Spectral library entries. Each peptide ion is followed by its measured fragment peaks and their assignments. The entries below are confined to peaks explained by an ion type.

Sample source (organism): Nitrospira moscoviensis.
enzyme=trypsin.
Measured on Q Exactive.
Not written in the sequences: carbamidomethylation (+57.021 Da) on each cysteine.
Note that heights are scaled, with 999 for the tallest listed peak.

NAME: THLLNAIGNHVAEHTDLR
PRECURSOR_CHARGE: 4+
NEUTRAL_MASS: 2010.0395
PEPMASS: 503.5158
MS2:
• 158.091 = 48 y1-17
• 175.118 = 199 y1
• 221.102 = 55 b2-18
• 239.113 = 495 b2
• 288.202 = 999 y2
• 309.130 = 164 int(GNH)
• 352.197 = 247 b3
• 386.206 = 54 y3-17
• 403.231 = 45 y3
• 465.287 = 92 b4
• 539.277 = 56 y9^2+
• 579.328 = 82 b5
• 624.811 = 59 y11^2+
• 633.337 = 59 b6-17
• 641.339 = 125 y5
• 650.361 = 165 b6
• 765.381 = 68 y14-17^2+
• 770.378 = 65 y6
• 841.414 = 401 y7
• 940.476 = 143 y8
$$$$
Reliability: high, 99%

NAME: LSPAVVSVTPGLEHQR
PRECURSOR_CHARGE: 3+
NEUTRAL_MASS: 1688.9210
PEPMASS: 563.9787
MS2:
• 141.101 = 482 int(PA-28)
• 158.091 = 110 y1-17
• 159.112 = 138 int(VS-28)
• 169.096 = 999 int(PA)
• 173.127 = 380 a2
• 175.118 = 372 y1
• 187.106 = 369 int(VS)
• 201.122 = 233 b2
• 268.164 = 713 int(PAV)
• 288.154 = 152 int(SVT)
• 367.234 = 132 int(PAVV)
• 418.720 = 986 y7^2+
• 440.235 = 177 y3
• 454.267 = 140 int(PAVVS)
• 469.243 = 244 y8^2+
• 569.282 = 232 y4
• 739.383 = 228 y6
• 836.434 = 982 y7
• 937.482 = 358 y8
• 1123.584 = 205 y10
$$$$
Reliability: high, 99%

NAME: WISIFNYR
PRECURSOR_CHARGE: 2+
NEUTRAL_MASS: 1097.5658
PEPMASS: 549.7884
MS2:
• 86.097 = 539 immonium L/I
• 112.087 = 38 immonium R-17
• 120.080 = 124 immonium F
• 136.075 = 68 immonium Y
• 158.092 = 45 y1-17
• 159.091 = 532 immonium W
• 173.128 = 78 int(IS-28)
• 175.118 = 230 y1
• 201.122 = 69 int(IS)
• 250.118 = 28 int(NY-28)
• 262.117 = 73 int(FN)
• 272.174 = 999 a2
• 278.113 = 48 int(NY)
• 300.169 = 63 b2
• 321.154 = 82 y2-17
• 338.182 = 51 y2
• 369.189 = 41 b3-18
• 435.197 = 64 y3-17
• 452.221 = 35 y3
• 462.235 = 31 int(SIFN)
• 582.262 = 45 y4-17
• 599.291 = 160 y4
• 712.375 = 131 y5
• 782.382 = 29 y6-17
• 799.405 = 998 y6
• 912.485 = 195 y7
$$$$
Reliability: high, 99%

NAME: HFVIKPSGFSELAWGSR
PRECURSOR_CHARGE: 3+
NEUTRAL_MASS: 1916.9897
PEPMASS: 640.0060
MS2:
• 157.096 = 87 int(PS-28)
• 159.091 = 148 immonium W
• 175.118 = 170 y1
• 185.091 = 78 int(PS)
• 219.148 = 157 int(FV-28)
• 242.112 = 85 int(PSG)
• 242.185 = 190 int(IK)
• 247.143 = 284 int(FV)
• 257.138 = 740 a2
• 285.133 = 999 b2
• 319.172 = 218 y3
• 366.191 = 362 b3-18
• 384.201 = 372 b3
• 389.179 = 86 int(PSGF)
• 488.224 = 95 y4-17
• 497.286 = 304 b4
• 505.248 = 383 y4
• 576.286 = 621 y5
• 689.369 = 455 y6
• 711.351 = 140 y13^2+
• 818.413 = 245 y7
• 905.441 = 520 y8
• 1052.515 = 106 y9
• 1109.524 = 173 y10
• 1196.570 = 207 y11
• 1293.614 = 689 y12
$$$$
Reliability: fairly high, 90%

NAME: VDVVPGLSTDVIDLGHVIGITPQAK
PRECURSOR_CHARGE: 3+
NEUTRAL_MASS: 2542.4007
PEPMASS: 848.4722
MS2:
• 187.107 = 126 a2
• 187.142 = 60 int(IT-28)
• 197.129 = 50 int(VP)
• 199.143 = 62 int(VV)
• 201.122 = 89 y2-17
• 213.158 = 52 int(VI)
• 215.102 = 470 b2
• 215.137 = 76 int(IT)
• 218.149 = 73 y2
• 226.117 = 165 int(PQ)
• 268.164 = 154 int(PGL)
• 286.173 = 167 a3
• 297.155 = 118 int(PQA)
• 314.169 = 999 b3
• 355.198 = 85 int(PGLS)
• 385.244 = 99 int(IGIT)
• 443.258 = 552 y4
• 544.309 = 244 y5
• 571.268 = 216 int(PGLSTD)
• 714.413 = 190 y7
• 827.494 = 159 y8
• 926.556 = 123 y9
• 932.515 = 96 y18^2+
• 1000.567 = 117 b20^2+
• 1066.096 = 120 y21^2+
• 1120.640 = 122 y11
• 1233.714 = 97 y12
• 1348.748 = 103 y13
• 1461.820 = 79 y14
$$$$
Reliability: high, 99%